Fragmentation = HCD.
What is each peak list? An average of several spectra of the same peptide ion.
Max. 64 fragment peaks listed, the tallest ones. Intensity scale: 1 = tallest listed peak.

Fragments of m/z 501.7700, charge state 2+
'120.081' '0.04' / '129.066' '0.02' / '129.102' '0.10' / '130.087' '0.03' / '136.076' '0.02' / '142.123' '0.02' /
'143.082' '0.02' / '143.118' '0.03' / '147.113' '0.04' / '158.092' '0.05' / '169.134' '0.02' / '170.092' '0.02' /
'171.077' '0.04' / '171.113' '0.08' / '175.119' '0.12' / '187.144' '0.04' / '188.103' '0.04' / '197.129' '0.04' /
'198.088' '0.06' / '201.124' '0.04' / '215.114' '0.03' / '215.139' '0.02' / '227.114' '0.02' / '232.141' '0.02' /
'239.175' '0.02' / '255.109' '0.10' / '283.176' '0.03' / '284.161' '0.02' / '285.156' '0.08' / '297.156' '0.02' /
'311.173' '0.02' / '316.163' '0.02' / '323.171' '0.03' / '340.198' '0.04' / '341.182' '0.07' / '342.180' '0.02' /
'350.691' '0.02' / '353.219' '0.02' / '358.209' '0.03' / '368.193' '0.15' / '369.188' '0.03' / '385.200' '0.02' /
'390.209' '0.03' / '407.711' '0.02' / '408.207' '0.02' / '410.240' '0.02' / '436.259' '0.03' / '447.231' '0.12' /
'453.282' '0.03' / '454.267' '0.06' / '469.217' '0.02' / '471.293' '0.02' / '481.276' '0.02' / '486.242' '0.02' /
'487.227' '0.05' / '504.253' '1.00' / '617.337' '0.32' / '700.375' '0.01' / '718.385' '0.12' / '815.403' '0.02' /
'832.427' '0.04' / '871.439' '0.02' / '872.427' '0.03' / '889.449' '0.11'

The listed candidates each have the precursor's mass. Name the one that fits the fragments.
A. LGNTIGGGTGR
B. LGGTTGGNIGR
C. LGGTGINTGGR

A, LGNTIGGGTGR. b and y ions matched: 11 for A, 5 for B and 8 for C.

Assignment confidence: 0.99
Peak labels: 175.119: y1 | 232.141: y2 | 390.209: y4 | 447.231: y5 | 504.253: y6 | 617.337: y7 | 718.385: y8 | 832.427: y9 | 889.449: y10 | 171.113: b2 | 285.156: b3 | 158.092: y1-NH3 | 215.114: y2-NH3 | 316.163: y3-NH3 | 486.242: y6-H2O | 487.227: y6-NH3 | 700.375: y8-H2O | 350.691: y8-H2O^2 | 815.403: y9-NH3 | 407.711: y9-H2O^2 | 408.207: y9-NH3^2 | 871.439: y10-H2O | 872.427: y10-NH3 | 368.193: b4-H2O | 481.276: b5-H2O | 143.118: a2 | 187.144: internal TI-CO | 197.129: internal TI-H2O | 215.139: internal TI